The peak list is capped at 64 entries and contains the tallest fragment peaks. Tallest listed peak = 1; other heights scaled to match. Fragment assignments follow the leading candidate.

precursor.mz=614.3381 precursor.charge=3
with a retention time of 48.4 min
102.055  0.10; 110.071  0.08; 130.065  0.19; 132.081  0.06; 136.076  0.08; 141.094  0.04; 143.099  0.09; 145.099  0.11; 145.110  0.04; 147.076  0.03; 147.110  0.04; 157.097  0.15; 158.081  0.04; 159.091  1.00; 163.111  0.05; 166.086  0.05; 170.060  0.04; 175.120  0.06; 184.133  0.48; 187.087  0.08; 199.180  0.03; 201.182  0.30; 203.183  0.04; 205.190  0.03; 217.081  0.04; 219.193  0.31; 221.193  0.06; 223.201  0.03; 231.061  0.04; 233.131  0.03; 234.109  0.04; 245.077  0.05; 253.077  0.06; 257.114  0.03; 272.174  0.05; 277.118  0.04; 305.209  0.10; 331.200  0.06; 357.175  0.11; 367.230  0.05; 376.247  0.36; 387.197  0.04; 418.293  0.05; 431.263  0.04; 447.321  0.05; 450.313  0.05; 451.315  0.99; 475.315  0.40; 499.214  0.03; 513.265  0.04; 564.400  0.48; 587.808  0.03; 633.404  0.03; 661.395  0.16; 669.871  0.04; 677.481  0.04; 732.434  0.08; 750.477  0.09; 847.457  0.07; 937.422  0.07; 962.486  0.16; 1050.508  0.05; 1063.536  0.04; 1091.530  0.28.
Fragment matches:
- imm(W), 159.091
- y1, 451.315
- y2, 564.400
- b2, 475.315
- b1, 376.247
- b7, 1091.530
- b3, 661.395
- b6, 962.486
- cleaved tag, 305.209
- imm(E), 102.055
- y3, 750.477
- b4, 732.434
- b5, 847.457
- internal DE, 245.077
- y3-NH3^2, 367.230
- a2, 447.321
- y4-H2O^2, 431.263
- a7, 1063.536
- internal DE-CO, 217.081
- internal DD, 231.061
- a3, 633.404
Possible identities:
1) [iTRAQ8plex]-AVWADDEWLK[iTRAQ8plex] - 0.99
Formula: C72[13C]14H129N19[15N]2O23
Monoisotopic mass: 1839.9981 Da
Bonds covered: 9 of 9
Protein match: Peptidyl-prolyl cis-trans isomerase E (C7M84_000672, A0A3R7N945)
Protein positions: 94-103
Organism: Penaeus vannamei
Neutral mass: 1839.992 Da

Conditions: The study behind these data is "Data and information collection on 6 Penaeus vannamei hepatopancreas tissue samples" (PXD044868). Taxon: Penaeus vannamei. Conditions of this sample: material: hepatopancreas; treatment: white spot syndrome virus infection; time: 12 h post infection. Enzyme: trypsin. Analysis was carried out on Q Exactive HF.